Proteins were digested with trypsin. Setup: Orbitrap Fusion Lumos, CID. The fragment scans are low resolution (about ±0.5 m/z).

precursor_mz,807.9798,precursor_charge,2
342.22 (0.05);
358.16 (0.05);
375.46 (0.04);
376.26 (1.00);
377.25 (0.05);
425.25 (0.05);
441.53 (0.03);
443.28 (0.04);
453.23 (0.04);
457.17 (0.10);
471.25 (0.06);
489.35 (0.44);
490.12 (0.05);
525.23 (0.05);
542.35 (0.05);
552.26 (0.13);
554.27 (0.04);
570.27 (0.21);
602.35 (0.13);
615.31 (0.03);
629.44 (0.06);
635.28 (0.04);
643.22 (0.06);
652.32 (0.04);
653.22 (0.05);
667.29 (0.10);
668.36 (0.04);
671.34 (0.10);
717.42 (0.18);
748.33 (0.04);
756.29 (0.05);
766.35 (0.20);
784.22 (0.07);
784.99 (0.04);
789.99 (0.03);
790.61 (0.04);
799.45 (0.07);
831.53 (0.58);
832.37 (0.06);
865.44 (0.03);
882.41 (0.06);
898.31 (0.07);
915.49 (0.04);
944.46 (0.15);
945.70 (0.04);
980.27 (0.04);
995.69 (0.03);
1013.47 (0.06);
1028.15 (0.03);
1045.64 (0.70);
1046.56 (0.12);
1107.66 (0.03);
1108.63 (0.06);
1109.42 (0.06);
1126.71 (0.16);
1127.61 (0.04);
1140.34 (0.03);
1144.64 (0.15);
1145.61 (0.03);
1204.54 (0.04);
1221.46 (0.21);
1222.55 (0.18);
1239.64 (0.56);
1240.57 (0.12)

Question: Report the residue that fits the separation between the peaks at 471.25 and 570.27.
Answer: The separation is 99.02, consistent with valine (V) at residue mass 99.07.

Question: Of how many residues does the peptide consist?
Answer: The peptide is 12 residues long.

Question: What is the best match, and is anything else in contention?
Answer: EDILVTLNDLIK[TMT6plex] (99%)

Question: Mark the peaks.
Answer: {"358.16": "b3", "376.26": "y1", "377.25": "y1 M+1", "443.28": "a4", "453.23": "b4-H2O", "471.25": "b4", "489.35": "y2", "542.35": "a5", "552.26": "b5-H2O", "570.27": "b5", "602.35": "y3", "629.44": "y9(2+)", "653.22": "b6-H2O", "671.34": "b6", "717.42": "y4", "766.35": "b7-H2O", "831.53": "y5", "832.37": "y5 M+1", "944.46": "y6", "1013.47": "b9", "1045.64": "y7", "1046.56": "y7 M+1", "1108.63": "b10-H2O", "1126.71": "y8-H2O or b10", "1144.64": "y8", "1145.61": "y8 M+1", "1239.64": "b11", "1240.57": "b11 M+1"}

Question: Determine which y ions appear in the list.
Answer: y1, y2, y3, y4, y5, y6, y7, y8 and y9.